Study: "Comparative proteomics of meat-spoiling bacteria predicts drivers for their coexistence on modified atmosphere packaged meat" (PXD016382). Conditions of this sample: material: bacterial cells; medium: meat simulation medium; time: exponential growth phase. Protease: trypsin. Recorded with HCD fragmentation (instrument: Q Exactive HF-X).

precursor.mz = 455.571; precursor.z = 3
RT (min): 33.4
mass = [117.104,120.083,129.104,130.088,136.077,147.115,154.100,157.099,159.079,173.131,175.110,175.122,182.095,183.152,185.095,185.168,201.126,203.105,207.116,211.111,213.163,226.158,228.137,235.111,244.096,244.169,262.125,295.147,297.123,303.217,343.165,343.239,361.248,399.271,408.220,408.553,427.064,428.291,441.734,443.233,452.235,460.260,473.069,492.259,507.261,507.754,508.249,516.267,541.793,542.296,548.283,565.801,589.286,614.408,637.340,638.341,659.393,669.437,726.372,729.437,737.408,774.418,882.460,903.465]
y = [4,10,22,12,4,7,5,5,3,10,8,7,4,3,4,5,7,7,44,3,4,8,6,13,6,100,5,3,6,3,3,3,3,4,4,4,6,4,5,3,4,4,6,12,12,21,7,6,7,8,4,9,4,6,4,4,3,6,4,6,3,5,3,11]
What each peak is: 175.122 is y_1 +R, 303.217 is y_2 +K, 659.393 is y_5 +NEL, 774.418 is y_6 +D, 903.465 is y_7 +E, 452.235 is y_7 2+, 516.267 is y_8 2+ +Q, 565.801 is y_9 2+ +V, 235.111 is b_2 +SF, 443.233 is y_7-H2O 2+, 507.261 is y_8-H2O 2+, 507.754 is y_8-NH3 2+, 207.116 is a_2, 120.083 is F immonium
Rank 1: SFVQEDNELKR - 0.99
Formula: C58H93N17O21; Monoisotopic mass: 1363.6732 Da; Share of listed intensity explained: 29%; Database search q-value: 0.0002; Protein's organism: Carnobacterium maltaromaticum; Neutral mass: 1363.691 Da